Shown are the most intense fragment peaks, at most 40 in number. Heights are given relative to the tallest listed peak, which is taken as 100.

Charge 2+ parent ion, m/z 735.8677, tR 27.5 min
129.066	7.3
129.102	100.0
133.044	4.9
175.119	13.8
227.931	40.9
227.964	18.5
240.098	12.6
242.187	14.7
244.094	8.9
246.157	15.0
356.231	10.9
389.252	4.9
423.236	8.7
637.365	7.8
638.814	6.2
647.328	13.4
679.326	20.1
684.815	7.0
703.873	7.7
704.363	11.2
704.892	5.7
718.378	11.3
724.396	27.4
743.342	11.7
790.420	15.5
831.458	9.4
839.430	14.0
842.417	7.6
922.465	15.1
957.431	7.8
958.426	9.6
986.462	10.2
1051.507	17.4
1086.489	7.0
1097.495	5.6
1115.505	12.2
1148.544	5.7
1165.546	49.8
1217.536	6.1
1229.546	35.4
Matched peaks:
* 175.119 = y1 +R
* 423.236 = y3 +TF
* 637.365 = y5 +TL
* 724.396 = y6 +S
* 839.430 = y7 +D
* 986.462 = y8 +M[Oxidation]
* 1115.505 = y9 +E
* 1229.546 = y10 +N
* 679.326 = y11++ +K
* 242.187 = b2 +IK
* 356.231 = b3 +N
* 922.465 = y8-CH4SO
* 1051.507 = y9-CH4SO
* 1097.495 = y9-H2O
* 1165.546 = y10-CH4SO
* 647.328 = y11-CH4SO++
* 703.873 = prec-CH4SO++
Rank 1: IKNEM[Oxidation]DSTLTFR
Posterior probability: 0.99
Modified residues: oxidation on M5; Elemental formula: C62H103N17O22S; Mass error: +1.6 ppm; Backbone bonds with an ion: 9 of 11; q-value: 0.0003; Protein: Succinate dehydrogenase [ubiquinone] iron-sulfur subunit, mitochondrial (Sdhb, G5BZN6); Location: 77-88; Taxon: Heterocephalus glaber; Neutral mass: 1469.721 Da; Residues the ladder does not order: T8-L9, T10-F11

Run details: Species in the dataset: Mus musculus and Heterocephalus glaber. Conditions of this sample: extract: in-gel tryptic digest. Proteolysis: trypsin. Mass spectrometer Orbitrap Exploris 480, fragmentation HCD.